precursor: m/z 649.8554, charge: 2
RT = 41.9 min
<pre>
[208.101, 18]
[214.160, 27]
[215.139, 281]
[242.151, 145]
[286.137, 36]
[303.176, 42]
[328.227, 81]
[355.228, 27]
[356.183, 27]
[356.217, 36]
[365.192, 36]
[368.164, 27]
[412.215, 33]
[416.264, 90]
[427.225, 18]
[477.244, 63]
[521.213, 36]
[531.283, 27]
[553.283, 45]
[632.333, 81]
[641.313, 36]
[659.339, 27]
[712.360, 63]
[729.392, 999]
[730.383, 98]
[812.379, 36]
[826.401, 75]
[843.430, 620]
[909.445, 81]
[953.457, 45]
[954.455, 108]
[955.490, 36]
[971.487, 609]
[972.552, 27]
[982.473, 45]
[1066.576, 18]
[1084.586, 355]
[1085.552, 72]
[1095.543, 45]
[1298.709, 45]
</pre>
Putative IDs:
1. TIIQNPTDLQR 0.99
Chemical formula: C55H95N17O19 | Theoretical neutral mass: 1297.6990 Da | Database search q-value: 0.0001 | Taxon: Oncorhynchus mykiss | Measured neutral mass: 1297.696 Da | Residues the ladder does not order: T1-I2, Q10-R11
Interpreted peaks:
mz,ion
303.176,y2
416.264,y3
531.283,y4
632.333,y5
729.392,y6
365.192,y6 2+
843.430,y7
971.487,y8
1084.586,y9
215.139,b2
328.227,b3
712.360,y6-NH3
826.401,y7-NH3
954.455,y8-NH3
477.244,y8-H2O 2+
1066.576,y9-H2O
1298.709,prec
242.151,int(IQ)

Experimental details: The sample was sourced from Oncorhynchus mykiss. Experimental condition: material: posterior intestinal mucosa; treatment: Yersinia ruckeri biotype 1 (CSF007-82) bath exposure; time: 3 days post exposure; extract: FASP tryptic digest. Digestion: trypsin. Acquisition was done on TripleTOF 5600.